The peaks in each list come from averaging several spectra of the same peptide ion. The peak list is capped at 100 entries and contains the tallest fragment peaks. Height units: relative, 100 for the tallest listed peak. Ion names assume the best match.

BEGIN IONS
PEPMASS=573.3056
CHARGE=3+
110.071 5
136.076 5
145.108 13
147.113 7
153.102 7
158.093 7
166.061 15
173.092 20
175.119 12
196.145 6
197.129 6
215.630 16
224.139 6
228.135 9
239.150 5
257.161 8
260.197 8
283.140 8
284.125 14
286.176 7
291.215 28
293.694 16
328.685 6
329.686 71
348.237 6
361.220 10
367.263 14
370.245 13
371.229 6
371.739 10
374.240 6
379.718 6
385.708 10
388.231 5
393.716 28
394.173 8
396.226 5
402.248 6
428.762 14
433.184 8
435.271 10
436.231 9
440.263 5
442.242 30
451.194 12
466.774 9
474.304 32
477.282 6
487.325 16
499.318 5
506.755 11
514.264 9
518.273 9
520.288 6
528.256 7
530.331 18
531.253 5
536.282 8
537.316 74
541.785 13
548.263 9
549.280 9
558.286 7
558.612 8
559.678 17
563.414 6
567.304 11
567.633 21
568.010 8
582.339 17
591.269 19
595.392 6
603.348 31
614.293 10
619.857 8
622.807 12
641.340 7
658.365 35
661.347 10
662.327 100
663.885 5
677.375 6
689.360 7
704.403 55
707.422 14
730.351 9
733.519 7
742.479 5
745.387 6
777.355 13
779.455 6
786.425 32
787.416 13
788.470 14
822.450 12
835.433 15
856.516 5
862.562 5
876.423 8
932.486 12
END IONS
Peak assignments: 329.69 = b4²⁺, 658.37 = b4, 786.43 = b5, 474.30 = y4, 603.35 = y5, 442.24 = b6²⁺, 393.72 = b5²⁺, 567.63 = precursor-NH3³⁺, 215.63 = b2²⁺, 835.43 = y7, 145.11 = whole tag, 787.42 = b5 M+1, 175.12 = y1, 932.49 = y8, 622.81 = b9²⁺, 567.30 = precursor-H2O³⁺, 361.22 = y3, 614.29 = b9-NH3²⁺, 549.28 = b8-H2O²⁺, 158.09 = y1-NH3, 641.34 = b4-NH3, 558.29 = b8²⁺
ID: [+144.1021]-ERLDQPMTEIVSR (prob. 0.99)
Molecular formula: C69[13C]3H124N21[15N]O24S | Intensity explained: 32% | Order not fixed by the main ion series: E1-R2, L3-D4, M7-T8, V11-S12

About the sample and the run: The sample originates from Plasmodium falciparum. The peptide ions were fragmented by HCD.